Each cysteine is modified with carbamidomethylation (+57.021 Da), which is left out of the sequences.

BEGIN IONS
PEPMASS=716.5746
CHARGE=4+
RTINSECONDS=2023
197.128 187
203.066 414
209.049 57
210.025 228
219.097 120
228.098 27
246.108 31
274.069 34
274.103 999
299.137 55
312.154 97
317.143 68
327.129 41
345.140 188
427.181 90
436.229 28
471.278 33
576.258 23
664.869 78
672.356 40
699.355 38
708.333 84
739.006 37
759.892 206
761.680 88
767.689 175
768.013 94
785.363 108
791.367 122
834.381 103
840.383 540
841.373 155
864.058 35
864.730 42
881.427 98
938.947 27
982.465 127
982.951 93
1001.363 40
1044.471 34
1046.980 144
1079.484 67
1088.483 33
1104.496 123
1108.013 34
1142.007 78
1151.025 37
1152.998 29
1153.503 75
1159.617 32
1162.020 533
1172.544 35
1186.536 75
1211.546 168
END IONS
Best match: SDAAPVDDESDQDHARPPRPAATTGSAE (confidence 0.90)
Modified residues: none
Chemical formula: C115H179N37O49
Theoretical neutral mass: 2862.2652 Da
Bonds covered: 13 of 27
Source protein: Transcription termination/antitermination protein NusA (nusA, A0A9R0P2C2)
Residues: 321-348
Taxon: Amycolatopsis mediterranei
Precursor neutral mass: 2862.269 Da
Order taken from the database: S1-D2, Q12-D13, H14-T24, G25-S26, A27-E28
Peaks accounted for:
- 197.128: internal PV
- 203.066: b2
- 219.097: y2
- 246.108: a3
- 274.103: b3
- 312.154: internal PVD
- 317.143: a4
- 327.129: b4-H2O
- 345.140: b4
- 427.181: internal PVDD
- 759.892: y15++
- 834.381: b24+++
- 840.383: y24+++
- 864.058: y25+++
- 881.427: y17++
- 938.947: y18++
- 982.465: y19++
- 1046.980: y20++
- 1104.496: y21++
- 1152.998: y22-H2O++
- 1153.503: y22-NH3++
- 1162.020: y22++
- 1211.546: y23++

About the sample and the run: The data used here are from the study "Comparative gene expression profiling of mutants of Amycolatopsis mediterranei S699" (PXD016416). The sample derives from Amycolatopsis mediterranei S699. Cells lysed in SDS/DTT buffer with heat-freeze cycles and bead beating, acetone/TCA precipitation, trypsin digestion (in-solution or in-gel), nanoLC C18 reversed-phase with data-dependent MS/MS on an Orbitrap. Recorded for this sample: material: cells. Proteolysis was carried out with trypsin. Source instrument: Q Exactive.